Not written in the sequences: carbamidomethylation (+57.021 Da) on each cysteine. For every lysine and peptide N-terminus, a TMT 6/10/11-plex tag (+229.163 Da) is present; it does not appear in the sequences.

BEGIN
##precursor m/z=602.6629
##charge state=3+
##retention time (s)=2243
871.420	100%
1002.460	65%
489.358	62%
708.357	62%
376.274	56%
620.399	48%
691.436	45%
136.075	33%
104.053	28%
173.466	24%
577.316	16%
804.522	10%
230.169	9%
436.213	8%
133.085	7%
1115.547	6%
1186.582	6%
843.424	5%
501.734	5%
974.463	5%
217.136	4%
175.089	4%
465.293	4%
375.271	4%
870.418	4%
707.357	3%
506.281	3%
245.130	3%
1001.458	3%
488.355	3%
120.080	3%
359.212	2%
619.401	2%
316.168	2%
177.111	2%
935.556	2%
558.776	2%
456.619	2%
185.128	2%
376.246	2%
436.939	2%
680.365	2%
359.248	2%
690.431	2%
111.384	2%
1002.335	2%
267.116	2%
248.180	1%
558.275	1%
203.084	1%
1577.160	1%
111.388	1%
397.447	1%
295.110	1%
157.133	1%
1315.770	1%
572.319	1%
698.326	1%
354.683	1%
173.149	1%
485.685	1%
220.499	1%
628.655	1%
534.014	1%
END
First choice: EFAMYMLAMLK - 0.99
Mods: only the fixed ones
Elemental formula: C78[13C]8H138N14[15N]2O19S3
Calculated mass: 1804.9695 Da
Precursor mass error: -1.5 ppm
Explained intensity: 86%
Source protein: Putative ER to golgi transport protein (CTHT_0017030, G0S2F3)
Stretches of unproven order: none
Peak assignments: y1 376.27, y2 489.36, y3 620.40, y4 691.44, y5 804.52, y6 935.56, b1 359.21, b2 506.28, b3 577.32, b4 708.36, b5 871.42, b6 1002.46, b7 1115.55, b8 1186.58, y1-17 359.25, a4 680.37, a5 843.42, a6 974.46, int. LA-28 157.13, int. AM-28 175.09, int. LA 185.13, int. AM 203.08, int. ML-28 217.14, int. ML 245.13, int. MY-28 267.12, int. MY 295.11, int. MLA 316.17, imm M 104.05, imm F 120.08, imm Y 136.08, whole tag 230.17

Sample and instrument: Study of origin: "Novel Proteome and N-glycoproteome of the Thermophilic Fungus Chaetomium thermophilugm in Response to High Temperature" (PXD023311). organism=Thermochaetoides thermophila. Protease used: trypsin. Instrument used: Q Exactive Plus. Fragmentation used: HCD.